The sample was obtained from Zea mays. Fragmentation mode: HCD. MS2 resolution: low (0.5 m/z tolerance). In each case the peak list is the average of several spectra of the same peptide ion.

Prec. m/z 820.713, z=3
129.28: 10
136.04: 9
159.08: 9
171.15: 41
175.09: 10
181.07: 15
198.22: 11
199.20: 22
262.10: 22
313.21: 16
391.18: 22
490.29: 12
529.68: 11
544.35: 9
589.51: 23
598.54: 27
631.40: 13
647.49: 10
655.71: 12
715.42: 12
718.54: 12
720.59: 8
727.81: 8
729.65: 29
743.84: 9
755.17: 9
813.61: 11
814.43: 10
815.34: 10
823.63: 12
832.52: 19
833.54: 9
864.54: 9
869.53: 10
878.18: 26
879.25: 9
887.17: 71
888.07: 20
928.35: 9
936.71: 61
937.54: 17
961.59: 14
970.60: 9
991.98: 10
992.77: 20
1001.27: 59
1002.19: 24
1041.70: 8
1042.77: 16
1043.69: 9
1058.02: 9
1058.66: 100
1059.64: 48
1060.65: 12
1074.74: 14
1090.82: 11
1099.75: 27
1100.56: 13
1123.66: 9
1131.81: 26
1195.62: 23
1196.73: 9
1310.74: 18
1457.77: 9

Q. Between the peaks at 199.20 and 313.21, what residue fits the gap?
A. That is a gap of 114.01, so it matches asparagine (N) (residue mass 114.04).

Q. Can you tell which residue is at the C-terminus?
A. Arginine, symbol R.

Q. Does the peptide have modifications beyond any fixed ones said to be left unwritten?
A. The answer is yes: oxidation on M4.

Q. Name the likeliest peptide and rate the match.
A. VVNM(ox)EVEWFDHPENSSGAIGAR (99%)

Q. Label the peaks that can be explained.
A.
159.08 imm W
171.15 a2+
175.09 y1+
199.20 b2+
313.21 b3+
544.35 y6+
589.51 b5+ or y12-H2O++
598.54 y12++
631.40 y7+
718.54 y8+
720.59 y14-H2O++
729.65 y14++
813.61 y15-H2O++
832.52 y9+
833.54 y9+ M+1
887.17 y16++
936.71 y17++
961.59 y10+
1001.27 y18++
1058.66 y11+
1059.64 y11+ M+1
1074.74 y19++
1131.81 y20++
1195.62 y12+
1196.73 y12+ M+1
1310.74 y13+
1457.77 y14+

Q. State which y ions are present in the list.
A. y1, y6, y7, y8, y9, y10, y11, y12, y13, y14, y16, y17, y18, y19 and y20.

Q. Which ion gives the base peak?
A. m/z 1058.66 is y11+: the last 11 residues (PENSSGAIGAR), charge 1+.